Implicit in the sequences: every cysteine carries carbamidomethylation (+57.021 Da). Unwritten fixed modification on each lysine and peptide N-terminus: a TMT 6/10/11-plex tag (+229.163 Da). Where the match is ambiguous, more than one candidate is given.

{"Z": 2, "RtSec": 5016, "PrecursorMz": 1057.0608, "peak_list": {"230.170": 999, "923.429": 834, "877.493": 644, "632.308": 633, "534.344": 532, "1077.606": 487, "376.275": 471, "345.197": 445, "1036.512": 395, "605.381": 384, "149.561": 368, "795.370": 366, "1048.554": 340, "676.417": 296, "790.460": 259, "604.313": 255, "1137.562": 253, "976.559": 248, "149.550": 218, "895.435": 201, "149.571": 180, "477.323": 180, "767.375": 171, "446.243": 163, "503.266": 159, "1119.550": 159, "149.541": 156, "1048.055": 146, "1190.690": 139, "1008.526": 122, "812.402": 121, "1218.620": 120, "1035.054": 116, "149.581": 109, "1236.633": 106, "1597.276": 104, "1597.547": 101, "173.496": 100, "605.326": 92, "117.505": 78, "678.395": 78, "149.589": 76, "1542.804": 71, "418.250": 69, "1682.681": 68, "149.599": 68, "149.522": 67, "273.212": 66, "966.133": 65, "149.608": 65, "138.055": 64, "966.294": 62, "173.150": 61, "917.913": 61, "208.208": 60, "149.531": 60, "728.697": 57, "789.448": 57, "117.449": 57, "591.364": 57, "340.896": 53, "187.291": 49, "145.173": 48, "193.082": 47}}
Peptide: DTGEYQITVSNAAGTK
Confidence: 0.99
Other candidates: none close
Modified residues: only the fixed ones
Chemical formula: C85[13C]8H151N21[15N]2O32
Precursor mass error: -1.6 ppm
Neutral mass: 2112.107 Da
Order taken from the database: none
Ions assigned:
376.275: y1
477.323: y2
534.344: y3
605.381: y4
676.417: y5
790.460: y6
877.493: y7
976.559: y8
1077.606: y9
1190.690: y10
345.197: b1
446.243: b2
503.266: b3
632.308: b4
795.370: b5
923.429: b6
1036.512: b7
1137.562: b8
1236.633: b9
1119.550: b8-H2O
1218.620: b9-H2O
418.250: a2
604.313: a4
767.375: a5
895.435: a6
1048.055: precursor-H2O^2
1048.554: precursor-NH3^2
230.170: cleaved tag

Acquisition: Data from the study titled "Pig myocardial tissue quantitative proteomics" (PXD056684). Origin (species): Sus scrofa domesticus. Experimental condition: strain: Large White; material: myocardial tissue. For digestion, trypsin was used. Instrument used: Orbitrap Fusion. Fragmentation used: HCD.